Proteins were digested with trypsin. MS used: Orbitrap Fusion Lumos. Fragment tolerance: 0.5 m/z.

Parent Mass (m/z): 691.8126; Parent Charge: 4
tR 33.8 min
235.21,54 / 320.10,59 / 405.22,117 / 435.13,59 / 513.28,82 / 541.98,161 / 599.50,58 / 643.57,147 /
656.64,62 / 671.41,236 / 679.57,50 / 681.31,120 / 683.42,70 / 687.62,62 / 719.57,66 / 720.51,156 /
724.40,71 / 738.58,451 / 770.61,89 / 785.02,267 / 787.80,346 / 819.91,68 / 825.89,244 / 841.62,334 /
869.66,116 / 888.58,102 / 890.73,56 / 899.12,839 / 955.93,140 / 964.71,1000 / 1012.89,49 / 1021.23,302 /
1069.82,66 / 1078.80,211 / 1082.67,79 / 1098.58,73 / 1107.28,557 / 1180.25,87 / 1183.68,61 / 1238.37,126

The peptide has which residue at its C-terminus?
Arginine (R)

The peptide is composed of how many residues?
23 amino acid residues.

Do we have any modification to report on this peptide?
No reportable modification.

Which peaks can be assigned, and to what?
y5	683.42
y8	1082.67
y8^2	541.98
y11^2	720.51
y12^2	785.02
y13^2	841.62
y14^2	899.12
y15^2	964.71
y15^3	643.57
y16^2	1021.23
y16^3	681.31
y17^2	1078.80
y17^3	719.57
y18^2	1107.28
y18^3	738.58
y19^3	787.80
y20^2	1238.37
y20^3	825.89
y21^3	869.66
y22^3	888.58
b4	405.22
b7	724.40
y15-NH3^2 or y15-H2O^2	955.93
precursor-H2O^4	687.62

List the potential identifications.
TGMDFGDIMDLEQNDKRDELHER - 99%